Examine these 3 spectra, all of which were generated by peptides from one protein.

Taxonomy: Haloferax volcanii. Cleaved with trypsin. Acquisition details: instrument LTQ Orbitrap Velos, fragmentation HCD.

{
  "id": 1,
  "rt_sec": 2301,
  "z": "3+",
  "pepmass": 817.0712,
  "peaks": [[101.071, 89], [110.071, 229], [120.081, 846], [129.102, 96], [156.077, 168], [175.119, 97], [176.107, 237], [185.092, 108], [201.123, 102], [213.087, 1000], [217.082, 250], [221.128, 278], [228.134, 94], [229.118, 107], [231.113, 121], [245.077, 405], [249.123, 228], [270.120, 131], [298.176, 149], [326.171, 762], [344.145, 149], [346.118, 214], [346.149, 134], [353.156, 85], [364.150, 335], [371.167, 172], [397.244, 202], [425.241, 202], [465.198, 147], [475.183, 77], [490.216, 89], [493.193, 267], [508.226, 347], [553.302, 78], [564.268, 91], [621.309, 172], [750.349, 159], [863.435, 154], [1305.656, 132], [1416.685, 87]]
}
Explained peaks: y1 (156.077), y2 (270.120), y3 (371.167), y4 (508.226), y5 (621.309), y6 (750.349), y7 (863.435), y12 (1305.656), b2 (249.123), b3 (364.150), b4 (493.193), y3-H2O (353.156), y4-H2O (490.216), y13-NH3 (1416.685), b2-H2O (231.113), b4-H2O (475.183), a2 (221.128), a4 (465.198), int PD-CO (185.092), int EV-CO (201.123), int PD (213.087), int TD (217.082), int VQ (228.134), int EV (229.118), int DE (245.077), int EVP (326.171), int DEV (344.145), int VPDI (425.241), imm Q (101.071), imm H (110.071), imm F (120.081)
Putative IDs:
* FTDEVPDIVQSAANVIELHTNH | very high, 99%

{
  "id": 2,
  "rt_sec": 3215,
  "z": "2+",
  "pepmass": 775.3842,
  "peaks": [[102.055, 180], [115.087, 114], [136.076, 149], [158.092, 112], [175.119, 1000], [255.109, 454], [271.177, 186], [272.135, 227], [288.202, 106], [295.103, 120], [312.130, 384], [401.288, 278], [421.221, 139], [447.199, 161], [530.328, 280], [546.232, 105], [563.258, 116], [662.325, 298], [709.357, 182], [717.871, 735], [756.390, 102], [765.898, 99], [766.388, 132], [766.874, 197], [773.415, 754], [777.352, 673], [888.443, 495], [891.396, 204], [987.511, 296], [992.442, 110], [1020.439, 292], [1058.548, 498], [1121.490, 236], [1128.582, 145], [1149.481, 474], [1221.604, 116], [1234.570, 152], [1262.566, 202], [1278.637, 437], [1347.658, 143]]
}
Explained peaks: y1 (175.119), y2 (288.202), y3 (401.288), y4 (530.328), y6 (773.415), y7 (888.443), y8 (987.511), y9 (1058.548), y10 (1221.604), y11 (1278.637), y12^2 (717.871), b2 (272.135), b5 (563.258), b6 (662.325), b7 (777.352), b8 (891.396), b9 (1020.439), b10 (1149.481), b11 (1262.566), y1-NH3 (158.092), y2-NH3 (271.177), y6-NH3 (756.390), y12-NH3^2 (709.357), b2-NH3 (255.109), b3-NH3 (312.130), b5-NH3 (546.232), a9 (992.442), a10 (1121.490), a11 (1234.570), precursor-NH3^2 (766.874), imm E (102.055), imm Y (136.076)
Putative IDs:
* DRGYAVDNEELIR | very high, 99%

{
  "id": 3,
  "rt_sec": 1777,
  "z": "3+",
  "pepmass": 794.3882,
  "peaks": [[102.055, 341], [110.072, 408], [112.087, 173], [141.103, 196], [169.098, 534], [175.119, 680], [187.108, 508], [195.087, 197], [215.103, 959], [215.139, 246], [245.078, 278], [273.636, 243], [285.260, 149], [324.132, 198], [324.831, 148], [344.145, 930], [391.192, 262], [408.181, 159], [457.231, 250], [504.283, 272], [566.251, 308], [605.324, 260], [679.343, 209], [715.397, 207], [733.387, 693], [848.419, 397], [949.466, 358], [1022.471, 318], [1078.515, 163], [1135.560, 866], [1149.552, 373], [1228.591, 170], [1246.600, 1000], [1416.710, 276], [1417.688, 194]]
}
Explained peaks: y1 (175.119), y3 (391.192), y4 (504.283), y5 (605.324), y6 (733.387), y7 (848.419), y8 (949.466), y9 (1078.515), y10 (1149.552), y11 (1246.600), y13 (1416.710), b2 (215.103), b3 (344.145), b4 (457.231), b9 (1022.471), b10 (1135.560), y11-H2O (1228.591), a2 (187.108), int PA-CO (141.103), int PA (169.098), int HG (195.087), int TI (215.139), int DE (245.078), int EHG (324.132), imm E (102.055), imm H (110.072), imm R-NH3 (112.087)
Putative IDs:
* VDEIIEEHGLPAETDQTITDR | very high, 99%

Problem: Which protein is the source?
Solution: Helix-turn-helix domain-containing protein (FQA18_09180, A0A558GAX7).

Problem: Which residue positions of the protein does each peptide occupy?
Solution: VDEIIEEHGLPAETDQTITDR (154-174), DRGYAVDNEELIR (186-198), FTDEVPDIVQSAANVIELHTNH (232-253).

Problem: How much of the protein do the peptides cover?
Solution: 56 of 253 residues (22%).